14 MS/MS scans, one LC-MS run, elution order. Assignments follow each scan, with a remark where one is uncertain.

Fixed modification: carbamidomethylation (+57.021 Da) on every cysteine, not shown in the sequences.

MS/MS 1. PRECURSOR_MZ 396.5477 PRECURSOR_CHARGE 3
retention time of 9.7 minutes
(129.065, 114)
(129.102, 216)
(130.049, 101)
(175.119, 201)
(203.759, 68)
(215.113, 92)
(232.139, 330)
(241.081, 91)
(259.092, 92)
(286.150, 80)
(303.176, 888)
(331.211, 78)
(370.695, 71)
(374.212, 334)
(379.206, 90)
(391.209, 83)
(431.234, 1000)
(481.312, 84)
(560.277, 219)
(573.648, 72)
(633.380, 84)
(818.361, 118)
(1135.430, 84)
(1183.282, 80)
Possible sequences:
  KKLEEEGAAGR (very high)
Theoretical neutral mass: 1186.6306 Da
Share of listed intensity explained: 86%
Bond coverage: 8 of 10
Annotation:
ion	m/z
internal-GA	129.07
b_2(2+)	129.10
y_1	175.12
y_2-NH3	215.11
y_2	232.14
internal-EE-H2O	241.08
internal-EE	259.09
y_3-NH3	286.15
y_3	303.18
b_6-NH3(2+)	370.70
y_4	374.21
b_6(2+)	379.21
y_5	431.23
b_4-H2O	481.31
y_6	560.28
y_8	818.36

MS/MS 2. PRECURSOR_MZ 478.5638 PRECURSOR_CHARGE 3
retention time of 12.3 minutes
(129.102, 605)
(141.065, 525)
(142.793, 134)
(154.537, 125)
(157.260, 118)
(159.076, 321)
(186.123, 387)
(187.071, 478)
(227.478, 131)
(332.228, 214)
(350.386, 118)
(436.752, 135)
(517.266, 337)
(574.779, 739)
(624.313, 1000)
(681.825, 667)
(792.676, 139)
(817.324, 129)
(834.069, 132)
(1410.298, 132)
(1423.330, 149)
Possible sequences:
  ADVDDRDESVGKK (high)
Theoretical neutral mass: 1432.6794 Da
Share of listed intensity explained: 71%
Bond coverage: 5 of 12
Annotation:
ion	m/z
y_1-H2O	129.10
a_2	159.08
internal-GK	186.12
b_2	187.07
y_3	332.23
y_9(2+)	517.27
y_10(2+)	574.78
y_11(2+)	624.31
y_12(2+)	681.83

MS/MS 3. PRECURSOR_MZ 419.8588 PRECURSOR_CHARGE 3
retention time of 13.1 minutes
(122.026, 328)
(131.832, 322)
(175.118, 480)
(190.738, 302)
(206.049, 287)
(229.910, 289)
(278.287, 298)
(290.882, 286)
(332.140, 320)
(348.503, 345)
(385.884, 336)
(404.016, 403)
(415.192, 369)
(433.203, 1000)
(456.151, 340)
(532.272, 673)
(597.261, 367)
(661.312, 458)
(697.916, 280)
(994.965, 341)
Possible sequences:
  HTETQEVEER (high)
Theoretical neutral mass: 1256.5633 Da
Share of listed intensity explained: 43%
Bond coverage: 4 of 9
Annotation:
ion	m/z
y_1	175.12
y_3-H2O	415.19
y_3	433.20
y_4	532.27
b_5	597.26
y_5	661.31

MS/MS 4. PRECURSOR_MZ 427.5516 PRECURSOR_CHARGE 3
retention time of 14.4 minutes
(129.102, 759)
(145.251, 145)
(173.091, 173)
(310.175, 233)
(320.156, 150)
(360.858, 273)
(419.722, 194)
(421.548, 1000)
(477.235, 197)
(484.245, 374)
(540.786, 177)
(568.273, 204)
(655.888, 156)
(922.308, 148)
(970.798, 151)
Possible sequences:
  EALEKDREYK (high)
Theoretical neutral mass: 1279.6408 Da
Share of listed intensity explained: 78%
Bond coverage: 4 of 9
Annotation:
ion	m/z
y_1-H2O	129.10
a_2	173.09
y_2	310.18
y_8(3+)	360.86
y_6(2+)	419.72
prec-H2O(3+)	421.55
b_8-H2O(2+)	477.24
y_7(2+)	484.25
y_8(2+)	540.79

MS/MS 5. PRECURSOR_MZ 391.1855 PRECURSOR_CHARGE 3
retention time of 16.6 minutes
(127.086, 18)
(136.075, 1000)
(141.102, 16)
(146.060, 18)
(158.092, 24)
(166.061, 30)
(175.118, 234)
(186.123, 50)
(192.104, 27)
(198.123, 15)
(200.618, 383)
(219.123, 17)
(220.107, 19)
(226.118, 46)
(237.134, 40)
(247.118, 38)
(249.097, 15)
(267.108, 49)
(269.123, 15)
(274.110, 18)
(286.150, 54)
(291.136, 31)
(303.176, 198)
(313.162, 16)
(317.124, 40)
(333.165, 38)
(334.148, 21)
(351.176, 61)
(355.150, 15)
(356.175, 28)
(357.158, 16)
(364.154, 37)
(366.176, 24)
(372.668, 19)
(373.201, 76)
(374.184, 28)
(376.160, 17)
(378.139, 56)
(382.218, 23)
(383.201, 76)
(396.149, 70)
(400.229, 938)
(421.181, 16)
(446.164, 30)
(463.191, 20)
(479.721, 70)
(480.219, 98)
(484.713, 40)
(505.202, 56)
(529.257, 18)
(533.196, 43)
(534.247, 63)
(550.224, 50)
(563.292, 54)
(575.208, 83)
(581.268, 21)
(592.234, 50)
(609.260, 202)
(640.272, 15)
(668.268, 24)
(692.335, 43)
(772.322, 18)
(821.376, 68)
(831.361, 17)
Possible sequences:
  NVHEEYPQR (very high)
Theoretical neutral mass: 1170.5418 Da
Share of listed intensity explained: 81%
Bond coverage: 8 of 8
Annotation:
ion	m/z
Imm-Y	136.08
y_1-NH3	158.09
y_1	175.12
a_2	186.12
y_3-NH3(2+)	192.10
internal-PQ-CO	198.12
y_3(2+)	200.62
internal-PQ	226.12
internal-VH	237.13
internal-HE-H2O	249.10
internal-HE	267.11
y_2-NH3	286.15
y_2	303.18
b_3-H2O	333.17
b_3-NH3	334.15
b_3	351.18
internal-VHE	366.18
internal-HEE-H2O	378.14
y_3-H2O	382.22
y_3-NH3	383.20
internal-HEE	396.15
y_3	400.23
b_4-NH3	463.19
y_7(2+)	479.72
b_4	480.22
y_8(2+)	529.26
y_4	563.29
a_5	581.27
b_5-NH3	592.23
b_5	609.26
y_5	692.34
b_6	772.32
y_6	821.38

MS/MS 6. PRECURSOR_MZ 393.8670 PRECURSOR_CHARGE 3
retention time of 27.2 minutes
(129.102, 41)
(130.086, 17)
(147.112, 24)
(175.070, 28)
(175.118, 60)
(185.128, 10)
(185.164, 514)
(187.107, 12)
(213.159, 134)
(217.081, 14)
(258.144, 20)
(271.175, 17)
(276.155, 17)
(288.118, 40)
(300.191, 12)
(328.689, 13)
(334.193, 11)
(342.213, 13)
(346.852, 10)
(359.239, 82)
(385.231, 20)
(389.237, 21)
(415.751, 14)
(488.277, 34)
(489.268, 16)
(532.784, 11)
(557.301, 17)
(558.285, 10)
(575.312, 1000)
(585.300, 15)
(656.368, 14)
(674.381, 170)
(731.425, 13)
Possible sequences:
  DSM[Oxidation]VDKVIEK (high)
Theoretical neutral mass: 1178.5853 Da
Share of listed intensity explained: 10%
Bond coverage: 7 of 9
Annotation:
ion	m/z
y_1-H2O	129.10
y_1-NH3	130.09
y_1	147.11
a_2	175.07
y_2-H2O	258.14
y_2	276.16
y_5-NH3(2+)	300.19
y_3	389.24
y_7(2+)	415.75
y_8(2+)	489.27
y_9(2+)	532.78
y_6	731.43

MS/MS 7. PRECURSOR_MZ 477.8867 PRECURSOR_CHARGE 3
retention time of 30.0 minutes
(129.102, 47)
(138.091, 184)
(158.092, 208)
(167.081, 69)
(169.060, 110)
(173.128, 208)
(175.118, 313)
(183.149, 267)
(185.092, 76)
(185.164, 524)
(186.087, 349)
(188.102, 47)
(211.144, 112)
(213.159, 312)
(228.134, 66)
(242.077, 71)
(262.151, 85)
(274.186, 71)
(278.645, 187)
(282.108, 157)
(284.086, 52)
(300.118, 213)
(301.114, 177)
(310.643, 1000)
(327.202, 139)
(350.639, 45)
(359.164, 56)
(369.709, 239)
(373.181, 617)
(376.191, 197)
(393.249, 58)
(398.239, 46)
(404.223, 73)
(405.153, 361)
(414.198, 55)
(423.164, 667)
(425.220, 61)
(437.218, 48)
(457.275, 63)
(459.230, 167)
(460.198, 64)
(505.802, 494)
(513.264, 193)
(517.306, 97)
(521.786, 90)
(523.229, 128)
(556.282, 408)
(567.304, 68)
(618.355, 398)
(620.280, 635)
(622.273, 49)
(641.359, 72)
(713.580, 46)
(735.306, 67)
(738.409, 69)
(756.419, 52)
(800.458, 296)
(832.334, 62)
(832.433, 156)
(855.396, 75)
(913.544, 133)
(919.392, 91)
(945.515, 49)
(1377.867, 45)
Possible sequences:
  VLNADPSDPM[Oxidation]NSR (very high)
Theoretical neutral mass: 1430.6460 Da
Share of listed intensity explained: 47%
Bond coverage: 10 of 12
Annotation:
ion	m/z
y_1-NH3	158.09
y_1	175.12
a_2	185.16
b_2	213.16
y_2	262.15
y_5-CH4SO(2+)	278.65
internal-DPS-H2O	282.11
internal-DPS	300.12
internal-NAD	301.11
y_5(2+)	310.64
b_3	327.20
y_3-NH3	359.16
y_3	376.19
b_4	398.24
internal-LNAD	414.20
y_4-CH4SO	459.23
y_8(2+)	460.20
b_5	513.26
y_4	523.23
y_5-CH4SO	556.28
y_5	620.28
y_6	735.31
y_8-CH4SO	855.40
y_8	919.39

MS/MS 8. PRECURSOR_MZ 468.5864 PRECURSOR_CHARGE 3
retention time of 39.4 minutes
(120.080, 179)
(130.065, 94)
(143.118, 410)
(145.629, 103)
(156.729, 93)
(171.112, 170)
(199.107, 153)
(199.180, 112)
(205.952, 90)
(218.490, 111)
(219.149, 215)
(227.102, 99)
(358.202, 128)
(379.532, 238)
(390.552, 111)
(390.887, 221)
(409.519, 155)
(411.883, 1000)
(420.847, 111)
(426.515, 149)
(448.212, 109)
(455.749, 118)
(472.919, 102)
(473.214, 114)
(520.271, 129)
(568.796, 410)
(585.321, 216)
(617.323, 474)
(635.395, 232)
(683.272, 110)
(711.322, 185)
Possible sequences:
  GIPPEM[Oxidation]QPHLLR (high)
Theoretical neutral mass: 1402.7391 Da
Share of listed intensity explained: 55%
Bond coverage: 5 of 11
Annotation:
ion	m/z
a_2	143.12
b_2	171.11
y_9(3+)	379.53
y_10(3+)	411.88
y_7(2+)	455.75
y_8(2+)	520.27
y_9(2+)	568.80
y_10-CH4SO(2+)	585.32
y_10(2+)	617.32
y_5	635.40

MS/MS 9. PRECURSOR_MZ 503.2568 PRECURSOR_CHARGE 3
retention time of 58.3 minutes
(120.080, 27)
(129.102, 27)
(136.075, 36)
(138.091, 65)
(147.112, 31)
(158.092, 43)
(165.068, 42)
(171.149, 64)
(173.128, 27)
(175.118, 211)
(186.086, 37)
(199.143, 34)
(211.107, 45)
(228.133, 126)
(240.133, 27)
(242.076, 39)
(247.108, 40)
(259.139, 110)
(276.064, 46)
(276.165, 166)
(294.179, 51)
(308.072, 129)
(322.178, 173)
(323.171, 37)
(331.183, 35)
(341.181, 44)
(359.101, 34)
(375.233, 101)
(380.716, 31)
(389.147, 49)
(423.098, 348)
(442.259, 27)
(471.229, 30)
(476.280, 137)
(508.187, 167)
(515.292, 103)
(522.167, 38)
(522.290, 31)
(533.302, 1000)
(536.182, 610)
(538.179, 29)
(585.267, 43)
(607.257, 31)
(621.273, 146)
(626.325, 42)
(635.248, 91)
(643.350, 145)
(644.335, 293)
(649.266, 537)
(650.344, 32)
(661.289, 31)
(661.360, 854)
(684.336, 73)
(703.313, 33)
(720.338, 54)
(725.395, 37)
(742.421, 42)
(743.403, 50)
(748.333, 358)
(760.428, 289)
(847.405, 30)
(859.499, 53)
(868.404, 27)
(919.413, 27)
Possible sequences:
  M[Oxidation]CDLIVVQGTVTR (very high)
Theoretical neutral mass: 1506.7534 Da
Share of listed intensity explained: 87%
Bond coverage: 11 of 12
Annotation:
ion	m/z
y_1-NH3	158.09
internal-VV-CO	171.15
y_1	175.12
internal-QG	186.09
internal-VV	199.14
internal-VQ	228.13
y_2-NH3	259.14
internal-CD	276.06
y_2	276.17
b_2	308.07
y_6-H2O(2+)	322.18
y_6(2+)	331.18
b_3-CH4SO	359.10
y_3	375.23
y_7(2+)	380.72
internal-CDL	389.15
b_3	423.10
y_4	476.28
a_4	508.19
y_5-H2O	515.29
y_5	533.30
b_4	536.18
b_5-CH4SO	585.27
a_5	621.27
y_6-H2O	643.35
y_6-NH3	644.34
b_5	649.27
y_6	661.36
b_6-CH4SO	684.34
a_6	720.34
y_7-H2O	742.42
y_7-NH3	743.40
b_6	748.33
y_7	760.43
b_7	847.41
y_8	859.50

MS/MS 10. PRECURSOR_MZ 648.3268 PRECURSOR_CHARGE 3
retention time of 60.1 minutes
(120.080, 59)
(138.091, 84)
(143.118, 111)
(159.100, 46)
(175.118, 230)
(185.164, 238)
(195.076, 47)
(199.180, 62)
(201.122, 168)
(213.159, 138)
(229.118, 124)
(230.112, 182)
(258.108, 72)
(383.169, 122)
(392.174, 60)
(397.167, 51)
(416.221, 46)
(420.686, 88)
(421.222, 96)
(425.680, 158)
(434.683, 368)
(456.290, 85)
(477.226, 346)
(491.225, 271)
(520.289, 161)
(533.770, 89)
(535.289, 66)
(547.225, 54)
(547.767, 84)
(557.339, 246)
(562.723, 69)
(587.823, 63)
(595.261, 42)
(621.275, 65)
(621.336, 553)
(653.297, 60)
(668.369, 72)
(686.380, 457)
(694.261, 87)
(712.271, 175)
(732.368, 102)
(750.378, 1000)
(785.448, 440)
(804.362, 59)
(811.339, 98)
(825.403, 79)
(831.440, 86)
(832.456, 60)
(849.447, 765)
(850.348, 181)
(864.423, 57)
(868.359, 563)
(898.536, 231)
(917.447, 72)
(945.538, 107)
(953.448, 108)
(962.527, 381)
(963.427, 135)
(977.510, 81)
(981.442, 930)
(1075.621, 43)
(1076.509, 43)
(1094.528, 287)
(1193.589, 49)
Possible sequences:
  ESPHGGM[Oxidation]VGIIVETVM[Oxidation]VR (very high)
Theoretical neutral mass: 1941.9652 Da
Share of listed intensity explained: 81%
Bond coverage: 10 of 17
Annotation:
ion	m/z
y_1	175.12
internal-IV-CO	185.16
internal-TV	201.12
internal-IV	213.16
internal-VE	229.12
b_8-H2O(2+)	397.17
y_7-H2O(2+)	416.22
y_3	421.22
b_9-H2O(2+)	425.68
b_9(2+)	434.68
y_4-CH4SO	456.29
b_10(2+)	491.23
y_4	520.29
b_6-H2O	547.23
b_11(2+)	547.77
y_5-CH4SO	557.34
internal-PHGGM[Oxidation]V	595.26
y_5	621.34
y_6-CH4SO	686.38
b_7-H2O	694.26
b_7	712.27
y_6-H2O	732.37
y_6	750.38
y_7-CH4SO	785.45
b_9-CH4SO	804.36
b_8	811.34
y_7-H2O	831.44
y_7	849.45
b_9-H2O	850.35
b_9	868.36
y_8-CH4SO	898.54
b_10-CH4SO	917.45
a_10	953.45
y_8	962.53
b_10-H2O	963.43
b_10	981.44
y_9	1075.62
b_11-H2O	1076.51
b_11	1094.53
b_12	1193.59

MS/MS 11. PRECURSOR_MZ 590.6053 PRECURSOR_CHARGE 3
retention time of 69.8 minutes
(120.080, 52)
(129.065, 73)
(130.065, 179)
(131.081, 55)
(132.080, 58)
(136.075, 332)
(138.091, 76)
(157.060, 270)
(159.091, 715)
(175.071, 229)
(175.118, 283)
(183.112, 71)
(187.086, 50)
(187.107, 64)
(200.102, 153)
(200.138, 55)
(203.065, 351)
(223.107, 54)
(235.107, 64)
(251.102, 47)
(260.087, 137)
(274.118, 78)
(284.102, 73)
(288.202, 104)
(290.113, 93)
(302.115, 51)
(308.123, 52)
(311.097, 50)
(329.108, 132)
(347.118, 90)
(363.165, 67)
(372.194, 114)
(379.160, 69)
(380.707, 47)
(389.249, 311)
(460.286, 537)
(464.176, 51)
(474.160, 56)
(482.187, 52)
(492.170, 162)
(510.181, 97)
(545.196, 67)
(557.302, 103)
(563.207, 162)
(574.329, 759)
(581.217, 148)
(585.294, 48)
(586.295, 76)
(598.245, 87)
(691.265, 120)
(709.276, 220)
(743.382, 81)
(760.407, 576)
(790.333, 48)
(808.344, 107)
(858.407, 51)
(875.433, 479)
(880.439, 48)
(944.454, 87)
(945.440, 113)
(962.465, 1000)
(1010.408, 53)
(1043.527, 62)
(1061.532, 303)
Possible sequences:
  SDGSYAQVSDWNATLR (very high)
Theoretical neutral mass: 1768.8016 Da
Share of listed intensity explained: 86%
Bond coverage: 14 of 15
Annotation:
ion	m/z
Imm-Y	136.08
Imm-W	159.09
a_2	175.07
y_1	175.12
internal-VS	187.11
internal-AQ	200.10
b_2	203.07
internal-SY-CO	223.11
internal-YA	235.11
internal-SY	251.10
b_3	260.09
internal-DW-CO	274.12
y_2	288.20
internal-GSY-H2O	290.11
internal-DW	302.12
internal-GSY	308.12
b_4-H2O	329.11
b_4	347.12
internal-YAQ	363.17
y_6-NH3(2+)	372.19
internal-GSYA	379.16
y_6(2+)	380.71
y_3	389.25
y_4	460.29
a_5	482.19
b_5-H2O	492.17
b_5	510.18
y_5-NH3	557.30
b_6-H2O	563.21
y_5	574.33
b_6	581.22
y_10-H2O(2+)	586.30
b_7-H2O	691.27
b_7	709.28
y_6-NH3	743.38
y_6	760.41
b_8-H2O	790.33
b_8	808.34
y_7-NH3	858.41
y_7	875.43
y_8-H2O	944.45
y_8-NH3	945.44
y_8	962.47
b_10	1010.41
y_9-H2O	1043.53
y_9	1061.53

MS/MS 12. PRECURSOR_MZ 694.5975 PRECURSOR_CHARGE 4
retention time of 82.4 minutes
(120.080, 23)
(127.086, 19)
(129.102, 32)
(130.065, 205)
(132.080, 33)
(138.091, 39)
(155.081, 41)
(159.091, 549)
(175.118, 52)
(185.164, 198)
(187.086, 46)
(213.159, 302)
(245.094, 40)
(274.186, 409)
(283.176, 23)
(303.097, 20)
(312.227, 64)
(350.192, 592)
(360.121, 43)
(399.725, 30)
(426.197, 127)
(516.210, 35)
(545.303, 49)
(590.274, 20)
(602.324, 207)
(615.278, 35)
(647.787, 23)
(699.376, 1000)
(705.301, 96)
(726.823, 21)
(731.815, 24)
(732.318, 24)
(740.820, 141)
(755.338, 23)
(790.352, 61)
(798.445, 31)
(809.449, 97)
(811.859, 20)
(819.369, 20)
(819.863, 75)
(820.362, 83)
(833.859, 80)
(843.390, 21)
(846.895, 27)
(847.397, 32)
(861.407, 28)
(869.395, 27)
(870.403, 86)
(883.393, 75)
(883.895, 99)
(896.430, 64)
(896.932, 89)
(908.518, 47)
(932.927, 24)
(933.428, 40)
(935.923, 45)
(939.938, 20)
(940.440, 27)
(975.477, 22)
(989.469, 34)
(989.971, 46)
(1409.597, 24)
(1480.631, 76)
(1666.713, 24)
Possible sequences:
  VIVPM[Oxidation]DGVVLDHAQDDAWVPGGVDVR (high)
Theoretical neutral mass: 2774.3698 Da
Share of listed intensity explained: 67%
Bond coverage: 9 of 25
Annotation:
ion	m/z
internal-PG-CO	127.09
internal-PG	155.08
Imm-W	159.09
y_1	175.12
a_2	185.16
b_2	213.16
internal-PM[Oxidation]	245.09
y_2	274.19
b_3	312.23
y_7(2+)	350.19
internal-PM[Oxidation]D	360.12
y_8(2+)	399.73
internal-PGGVD	426.20
internal-PM[Oxidation]DGV	516.21
y_5	545.30
y_6	602.32
internal-PM[Oxidation]DGVV	615.28
y_7	699.38
y_8	798.45
b_17(2+)	896.43
b_17(2+) M+1	896.93
b_18(2+)	989.47
b_18(2+) M+1	989.97

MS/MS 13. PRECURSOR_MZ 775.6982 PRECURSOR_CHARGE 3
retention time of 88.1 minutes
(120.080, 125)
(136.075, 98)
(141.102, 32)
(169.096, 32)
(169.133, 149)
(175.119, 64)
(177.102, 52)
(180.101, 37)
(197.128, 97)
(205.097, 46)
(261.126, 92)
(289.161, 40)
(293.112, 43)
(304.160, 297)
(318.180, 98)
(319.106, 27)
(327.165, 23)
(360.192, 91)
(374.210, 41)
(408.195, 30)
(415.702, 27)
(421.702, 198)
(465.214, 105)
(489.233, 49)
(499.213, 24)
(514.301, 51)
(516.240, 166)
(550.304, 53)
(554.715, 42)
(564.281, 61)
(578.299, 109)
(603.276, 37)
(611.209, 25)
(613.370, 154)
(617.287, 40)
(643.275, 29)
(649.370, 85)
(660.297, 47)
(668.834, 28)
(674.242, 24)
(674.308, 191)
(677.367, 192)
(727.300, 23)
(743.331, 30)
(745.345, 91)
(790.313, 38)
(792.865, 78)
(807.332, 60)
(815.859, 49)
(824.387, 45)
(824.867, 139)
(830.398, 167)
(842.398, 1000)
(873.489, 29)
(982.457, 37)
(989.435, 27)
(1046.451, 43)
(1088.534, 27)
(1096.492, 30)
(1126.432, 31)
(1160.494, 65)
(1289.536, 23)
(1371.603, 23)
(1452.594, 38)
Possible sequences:
  GFLM[Oxidation]LVPVYENGM[Oxidation]PAGTPDER (very high)
Theoretical neutral mass: 2324.0817 Da
Share of listed intensity explained: 87%
Bond coverage: 17 of 20
Annotation:
ion	m/z
Imm-F	120.08
Imm-Y	136.08
internal-PA-CO	141.10
internal-PA	169.10
internal-VP-CO	169.13
y_1	175.12
a_2	177.10
internal-VP	197.13
b_2	205.10
internal-LM[Oxidation]	261.13
internal-YE	293.11
y_2	304.16
b_3	318.18
internal-NGM[Oxidation]	319.11
internal-PAGT	327.17
internal-M[Oxidation]LV	360.19
internal-LM[Oxidation]L	374.21
internal-FLM[Oxidation]	408.20
y_8(2+)	421.70
b_4	465.21
internal-PVYE	489.23
y_4-NH3	499.21
b_5-CH4SO	514.30
y_4	516.24
a_5	550.30
b_5	578.30
internal-PVYEN	603.28
b_6-CH4SO	613.37
y_5	617.29
a_6	649.37
internal-PVYENG	660.30
y_6	674.31
b_6	677.37
y_7	745.35
y_15-CH4SO(2+)	792.87
y_15-H2O(2+)	815.86
y_8-H2O	824.39
y_15(2+)	824.87
y_8	842.40
b_8	873.49
y_10-CH4SO	982.46
y_9	989.44
y_10	1046.45
y_11-CH4SO	1096.49
y_11	1160.49
y_12	1289.54
y_13	1452.59

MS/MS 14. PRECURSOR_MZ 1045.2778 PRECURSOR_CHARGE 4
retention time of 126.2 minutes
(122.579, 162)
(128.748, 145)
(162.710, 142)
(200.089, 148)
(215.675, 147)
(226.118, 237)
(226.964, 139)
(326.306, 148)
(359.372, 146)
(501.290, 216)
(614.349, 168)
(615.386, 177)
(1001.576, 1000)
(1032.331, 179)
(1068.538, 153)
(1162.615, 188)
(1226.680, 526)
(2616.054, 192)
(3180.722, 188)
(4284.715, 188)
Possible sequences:
  DFAGQTLTEVTAGQQVFLSTAITNNQDTPQPFAAIVEVR (low)
Annotation:
ion	m/z
internal-PQ	226.12
y_9(2+)	501.29
y_5	615.39
y_9	1001.58
y_11	1226.68

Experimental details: The sample was obtained from Nitrososphaera viennensis EN76. Sample conditions: strain: EN76; material: membrane protein complex (ammonia monooxygenase band); treatment: DSSO cross-linking; medium: freshwater medium with ammonium chloride and pyruvate, continuous culture; extract: DDM membrane extract, BN-PAGE band 7. Digestion: trypsin. Run on Q Exactive HF, fragmented with HCD.